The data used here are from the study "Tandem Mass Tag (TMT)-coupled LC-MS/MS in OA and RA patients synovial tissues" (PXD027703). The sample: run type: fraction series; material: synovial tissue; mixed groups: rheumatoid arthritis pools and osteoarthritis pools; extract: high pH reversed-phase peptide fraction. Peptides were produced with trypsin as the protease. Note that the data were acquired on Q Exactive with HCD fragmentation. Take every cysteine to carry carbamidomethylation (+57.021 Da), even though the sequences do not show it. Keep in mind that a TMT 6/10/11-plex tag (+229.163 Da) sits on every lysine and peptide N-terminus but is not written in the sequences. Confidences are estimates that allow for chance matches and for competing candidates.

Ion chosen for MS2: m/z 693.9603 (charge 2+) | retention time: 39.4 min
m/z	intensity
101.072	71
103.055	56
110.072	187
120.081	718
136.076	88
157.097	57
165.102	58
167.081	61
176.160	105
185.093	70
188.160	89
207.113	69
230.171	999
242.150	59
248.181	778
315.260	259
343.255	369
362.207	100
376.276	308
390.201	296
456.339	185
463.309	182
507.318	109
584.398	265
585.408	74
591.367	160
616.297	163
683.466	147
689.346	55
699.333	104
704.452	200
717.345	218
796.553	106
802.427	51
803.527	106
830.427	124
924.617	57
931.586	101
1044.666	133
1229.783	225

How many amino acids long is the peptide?
8 residues in total.

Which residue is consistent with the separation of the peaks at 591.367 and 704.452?
gap=113.085; residue=leucine or isoleucine (L/I); residue mass=113.084

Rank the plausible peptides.
IIQVLQSK [0.99]

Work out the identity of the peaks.
101.072 → imm(Q)
230.171 → intact tag
315.260 → a1
343.255 → b1
376.276 → y1
456.339 → b2
463.309 → y2
584.398 → b3
591.367 → y3
683.466 → b4
704.452 → y4
796.553 → b5
803.527 → y5
924.617 → b6
931.586 → y6
1044.666 → y7

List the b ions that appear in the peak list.
b1, b2, b3, b4, b5 and b6.